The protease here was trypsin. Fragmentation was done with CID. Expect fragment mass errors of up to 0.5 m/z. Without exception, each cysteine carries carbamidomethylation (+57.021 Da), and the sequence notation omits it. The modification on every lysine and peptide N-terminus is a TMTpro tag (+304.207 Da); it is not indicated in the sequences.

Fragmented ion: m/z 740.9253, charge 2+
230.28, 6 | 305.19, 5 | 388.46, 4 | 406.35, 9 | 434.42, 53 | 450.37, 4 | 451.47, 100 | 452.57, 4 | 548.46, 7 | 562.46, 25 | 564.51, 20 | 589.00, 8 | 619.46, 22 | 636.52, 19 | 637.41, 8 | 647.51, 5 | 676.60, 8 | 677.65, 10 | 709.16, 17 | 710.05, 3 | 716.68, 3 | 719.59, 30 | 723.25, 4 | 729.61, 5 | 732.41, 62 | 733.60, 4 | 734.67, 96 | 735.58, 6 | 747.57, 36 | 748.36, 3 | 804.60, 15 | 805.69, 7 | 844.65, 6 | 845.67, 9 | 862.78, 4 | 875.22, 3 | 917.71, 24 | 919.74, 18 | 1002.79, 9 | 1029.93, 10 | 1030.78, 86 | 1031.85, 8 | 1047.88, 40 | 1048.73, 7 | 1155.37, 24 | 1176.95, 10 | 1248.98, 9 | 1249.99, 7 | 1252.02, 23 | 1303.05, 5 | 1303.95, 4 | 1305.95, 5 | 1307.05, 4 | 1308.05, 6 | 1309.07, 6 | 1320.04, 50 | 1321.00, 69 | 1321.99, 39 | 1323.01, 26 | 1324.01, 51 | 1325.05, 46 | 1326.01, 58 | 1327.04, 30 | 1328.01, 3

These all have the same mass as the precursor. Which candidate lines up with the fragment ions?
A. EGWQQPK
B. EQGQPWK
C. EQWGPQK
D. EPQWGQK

B
Matching the b and y ions to the spectrum gives 9 for A, 12 for B, 10 for C and 6 for D.

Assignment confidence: almost certain
Matched peaks:
- a1, 406.35
- b1, 434.42
- y1, 451.47
- y1 isotope, 452.57
- b2, 562.46
- b3, 619.46
- y3-H2O, 716.68
- b4-H2O, 729.61
- precursor-H2O^2+, 732.41
- y3, 734.67
- y3 isotope, 735.58
- b4, 747.57
- b5, 844.65
- y4-NH3, 845.67
- y4, 862.78
- y5, 919.74
- b6, 1030.78
- b6 isotope, 1031.85
- y6, 1047.88
- y6 isotope, 1048.73